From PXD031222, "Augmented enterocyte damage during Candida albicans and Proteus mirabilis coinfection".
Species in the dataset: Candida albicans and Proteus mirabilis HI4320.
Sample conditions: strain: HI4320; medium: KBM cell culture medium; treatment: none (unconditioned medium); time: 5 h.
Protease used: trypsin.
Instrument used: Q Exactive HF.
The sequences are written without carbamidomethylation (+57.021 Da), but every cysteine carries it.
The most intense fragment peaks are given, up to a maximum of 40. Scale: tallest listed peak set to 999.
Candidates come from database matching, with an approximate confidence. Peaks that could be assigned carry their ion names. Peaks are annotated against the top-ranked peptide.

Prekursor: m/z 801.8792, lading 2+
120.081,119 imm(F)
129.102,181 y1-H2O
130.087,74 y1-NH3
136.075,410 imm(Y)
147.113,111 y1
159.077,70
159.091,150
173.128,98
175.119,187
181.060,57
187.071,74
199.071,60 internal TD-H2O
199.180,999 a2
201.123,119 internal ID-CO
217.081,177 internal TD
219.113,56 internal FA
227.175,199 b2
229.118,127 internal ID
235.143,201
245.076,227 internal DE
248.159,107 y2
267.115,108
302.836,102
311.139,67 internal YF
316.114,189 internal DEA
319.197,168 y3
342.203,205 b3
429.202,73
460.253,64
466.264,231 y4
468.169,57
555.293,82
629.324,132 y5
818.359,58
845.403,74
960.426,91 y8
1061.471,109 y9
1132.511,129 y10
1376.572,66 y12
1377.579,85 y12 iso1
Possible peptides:
1. LIDEATDSEYFATK (prob. 0.99)
Mods: none; Theoretical neutral mass: 1601.7461 Da; Precursor mass error: -1.4 ppm; Matched intensity: 75%; Backbone bonds with an ion: 10 of 13; Protein match: Glycerol kinase (glpK, B4F166); Protein positions: 332-345; Species: Proteus mirabilis; Precursor neutral mass: 1601.744 Da; Residues whose order the peaks leave open: D7-E9